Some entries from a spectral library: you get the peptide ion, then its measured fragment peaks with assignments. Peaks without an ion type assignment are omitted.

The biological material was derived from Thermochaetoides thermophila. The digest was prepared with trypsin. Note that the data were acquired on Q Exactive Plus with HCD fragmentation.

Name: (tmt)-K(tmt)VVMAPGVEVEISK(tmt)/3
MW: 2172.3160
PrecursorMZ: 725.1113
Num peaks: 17
230.17 100 tag ion
376.27 43 y1
393.29 26 b3^2
458.80 47 b4^2
463.31 52 y2
494.32 43 b5^2
571.36 51 b7^2
576.39 52 y3
620.89 40 b8^2
685.42 73 b9^2
705.43 37 y4
799.47 23 b11^2
804.50 34 y5
916.60 29 b4
933.54 29 y6
987.64 50 b5
1186.69 29 y9
How sure: confident, 98%

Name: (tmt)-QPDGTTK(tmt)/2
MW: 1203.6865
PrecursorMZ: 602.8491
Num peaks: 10
230.17 67 tag ion
330.23 26 a1
358.23 73 b1
376.27 11 y1
424.24 9 y6^2
570.31 33 b3
594.34 9 p-17^2
635.39 45 y4
750.42 8 y5
847.47 100 y6
How sure: fairly confident, 85%

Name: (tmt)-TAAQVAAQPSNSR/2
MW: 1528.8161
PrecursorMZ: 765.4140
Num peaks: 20
175.12 37 y1
230.17 97 tag ion
303.22 20 a1
331.22 50 b1
402.25 44 b2
473.29 44 b3
543.25 61 y5-17
560.28 66 y5
601.35 84 b4
700.42 78 b5
756.41 69 p-18^2
759.37 55 y7
771.45 44 b6
830.41 86 y8
842.49 59 b7
929.48 59 y9
970.55 100 b8
1057.53 49 y10
1128.57 71 y11
1199.61 87 y12
How sure: confident, 99%

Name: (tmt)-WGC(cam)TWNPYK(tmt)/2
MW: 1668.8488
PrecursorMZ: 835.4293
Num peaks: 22
230.17 96 tag ion
376.27 49 y1
388.25 10 a1
416.25 26 b1
539.33 7 y2
605.30 9 a3
633.30 15 b3
636.39 100 y3
706.35 11 a4
733.41 8 y4-17
734.35 28 b4
750.43 34 y4
826.42 10 p-18^2
826.92 31 p-17^2
892.43 15 a5
920.43 26 b5
936.51 15 y5
1006.47 13 a6
1034.47 74 b6
1037.56 11 y6
1254.61 25 y8
1294.58 8 b8
How sure: confident, 99%

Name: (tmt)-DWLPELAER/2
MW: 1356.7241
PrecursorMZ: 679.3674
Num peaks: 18
175.12 71 y1
227.10 14 internal-PE
230.17 67 tag ion
345.20 56 b1
488.28 30 y4
503.28 14 a2
531.28 50 b2
616.36 16 a3
644.36 100 b3
670.36 13 p-18^2
697.35 15 y6-17
714.38 73 y6
827.46 26 y7
870.45 68 b5
983.53 22 b6
1013.54 75 y8
1054.58 22 b7
1183.62 20 b8
How sure: confident, 99%